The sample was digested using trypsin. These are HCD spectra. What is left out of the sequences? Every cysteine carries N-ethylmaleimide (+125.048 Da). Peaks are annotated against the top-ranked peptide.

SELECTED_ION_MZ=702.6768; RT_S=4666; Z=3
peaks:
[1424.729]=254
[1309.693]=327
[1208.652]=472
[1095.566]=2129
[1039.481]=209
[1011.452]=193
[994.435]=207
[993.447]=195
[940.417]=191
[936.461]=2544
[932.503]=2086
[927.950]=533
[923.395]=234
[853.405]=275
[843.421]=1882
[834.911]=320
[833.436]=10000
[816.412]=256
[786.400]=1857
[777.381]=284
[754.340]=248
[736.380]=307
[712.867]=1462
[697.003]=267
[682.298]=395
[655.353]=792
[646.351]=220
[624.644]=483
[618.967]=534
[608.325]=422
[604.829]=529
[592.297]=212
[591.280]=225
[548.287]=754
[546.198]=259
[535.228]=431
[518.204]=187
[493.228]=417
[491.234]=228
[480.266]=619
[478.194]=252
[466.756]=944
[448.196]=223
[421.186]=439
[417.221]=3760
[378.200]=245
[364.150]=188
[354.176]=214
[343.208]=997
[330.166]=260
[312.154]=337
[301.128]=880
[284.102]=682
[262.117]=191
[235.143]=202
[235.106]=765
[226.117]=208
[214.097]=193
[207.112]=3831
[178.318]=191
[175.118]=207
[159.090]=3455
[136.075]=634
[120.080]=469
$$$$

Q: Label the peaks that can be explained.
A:
175.118	y1
343.208	y3
480.266	y4
608.325	y5
736.380	y6
833.436	y7
417.221	y7²⁺
932.503	y8
466.756	y8²⁺
1095.566	y9
548.287	y9²⁺
1208.652	y10
604.829	y10²⁺
1309.693	y11
655.353	y11²⁺
1424.729	y12
712.867	y12²⁺
786.400	y13²⁺
843.421	y14²⁺
936.461	y15²⁺
624.644	y15³⁺
235.106	b2
421.186	b3
535.228	b4
682.298	b5
1011.452	b8
816.412	y7-NH3
646.351	y11-H2O²⁺
834.911	y14-NH3²⁺
927.950	y15-NH3²⁺
518.204	b4-NH3
993.447	b8-H2O
994.435	b8-NH3
207.112	a2
697.003	precursor-NH3³⁺
226.117	PQ internal
262.117	NF internal
301.128	WN internal
312.154	DTL-H2O internal
330.166	DTL internal
354.176	PQQ internal
364.150	FDT internal
378.200	TLY internal
448.196	FWN internal
478.194	NFDT internal
491.234	PQQH internal
493.228	DTLY internal
120.080	F immonium
136.075	Y immonium
159.090	W immonium

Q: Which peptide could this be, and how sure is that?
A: SFWNFDTLYVPQQHPAR, probability 99%